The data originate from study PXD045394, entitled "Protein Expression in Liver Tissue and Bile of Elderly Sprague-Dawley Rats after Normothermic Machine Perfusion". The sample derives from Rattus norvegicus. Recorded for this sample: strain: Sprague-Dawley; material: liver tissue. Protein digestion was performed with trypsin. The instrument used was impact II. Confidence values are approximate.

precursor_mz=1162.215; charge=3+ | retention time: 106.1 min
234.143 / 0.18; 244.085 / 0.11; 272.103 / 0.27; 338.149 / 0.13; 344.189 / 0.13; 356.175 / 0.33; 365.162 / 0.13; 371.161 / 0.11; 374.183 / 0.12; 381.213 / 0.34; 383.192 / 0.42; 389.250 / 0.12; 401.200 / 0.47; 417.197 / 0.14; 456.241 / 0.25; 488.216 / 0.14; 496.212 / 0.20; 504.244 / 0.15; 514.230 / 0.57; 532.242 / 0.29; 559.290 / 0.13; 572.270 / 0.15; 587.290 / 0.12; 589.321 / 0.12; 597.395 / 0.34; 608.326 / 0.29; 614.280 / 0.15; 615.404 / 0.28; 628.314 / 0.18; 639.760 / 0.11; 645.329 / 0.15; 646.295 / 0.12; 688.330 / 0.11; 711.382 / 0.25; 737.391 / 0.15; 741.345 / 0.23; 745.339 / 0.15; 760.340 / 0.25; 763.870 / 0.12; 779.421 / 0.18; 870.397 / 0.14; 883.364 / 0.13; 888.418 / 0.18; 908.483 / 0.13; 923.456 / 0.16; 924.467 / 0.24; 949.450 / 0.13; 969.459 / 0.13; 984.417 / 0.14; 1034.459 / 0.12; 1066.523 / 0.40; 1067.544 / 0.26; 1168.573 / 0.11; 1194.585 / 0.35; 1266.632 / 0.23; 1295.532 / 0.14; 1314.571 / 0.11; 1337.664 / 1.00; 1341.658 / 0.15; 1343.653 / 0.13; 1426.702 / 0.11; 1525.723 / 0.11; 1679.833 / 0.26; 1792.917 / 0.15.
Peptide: [Carbamyl]-HNPQSEFTLESLVATVTDMFGAGTETTSTTLR, very weak, 35%
Precursor neutral mass: 3483.623 Da
Fragment annotation: 381.213 y7-H2O++; 389.250 y3; 779.421 y7; 883.364 b7; 949.450 b17++; 984.417 b8; 1066.523 y10; 1194.585 y12; 1341.658 y13; 1525.723 b13